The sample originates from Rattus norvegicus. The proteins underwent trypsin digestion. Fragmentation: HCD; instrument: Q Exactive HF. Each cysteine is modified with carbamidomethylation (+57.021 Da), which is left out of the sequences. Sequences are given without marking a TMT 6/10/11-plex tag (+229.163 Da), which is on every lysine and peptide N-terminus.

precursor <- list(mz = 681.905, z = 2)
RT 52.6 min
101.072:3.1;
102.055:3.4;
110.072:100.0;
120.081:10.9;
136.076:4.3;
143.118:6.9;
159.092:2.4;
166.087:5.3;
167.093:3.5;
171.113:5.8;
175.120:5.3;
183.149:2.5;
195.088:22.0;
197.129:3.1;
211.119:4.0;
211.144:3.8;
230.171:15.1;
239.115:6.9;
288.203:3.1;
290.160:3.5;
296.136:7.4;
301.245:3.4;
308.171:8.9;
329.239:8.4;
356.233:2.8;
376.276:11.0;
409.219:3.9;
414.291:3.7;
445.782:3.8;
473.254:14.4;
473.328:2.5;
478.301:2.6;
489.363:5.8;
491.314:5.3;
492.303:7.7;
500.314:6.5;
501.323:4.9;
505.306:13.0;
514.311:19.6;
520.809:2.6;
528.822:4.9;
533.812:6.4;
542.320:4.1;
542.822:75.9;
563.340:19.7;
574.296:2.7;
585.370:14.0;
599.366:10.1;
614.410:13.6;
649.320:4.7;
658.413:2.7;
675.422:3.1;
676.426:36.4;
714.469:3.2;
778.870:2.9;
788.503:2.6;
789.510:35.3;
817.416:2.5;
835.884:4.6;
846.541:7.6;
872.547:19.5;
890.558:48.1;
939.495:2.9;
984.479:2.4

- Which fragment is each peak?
  imm H (110.072); imm F (120.081); imm Y (136.076); int GI-CO (143.118); y1 (166.087); int HG-CO (167.093); int GI (171.113); int HG (195.088); int TH-CO (211.119); cleaved tag (230.171); int TH (239.115); int THG (296.136); a1 (301.245); int HGI (308.171); b1 (329.239); int LTHG (409.219); y4 (473.254); b2 (492.303); b7-H2O^2+ (505.306); b7^2+ (514.311); b8-H2O^2+ (533.812); b8^2+ (542.822); b3 (563.340); y5 (574.296); b9^2+ (599.366); b4-H2O (658.413); b4 (676.426); b5 (789.510); b6-H2O (872.547); b6 (890.558)

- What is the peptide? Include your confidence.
  VYAILTHGIF - almost certain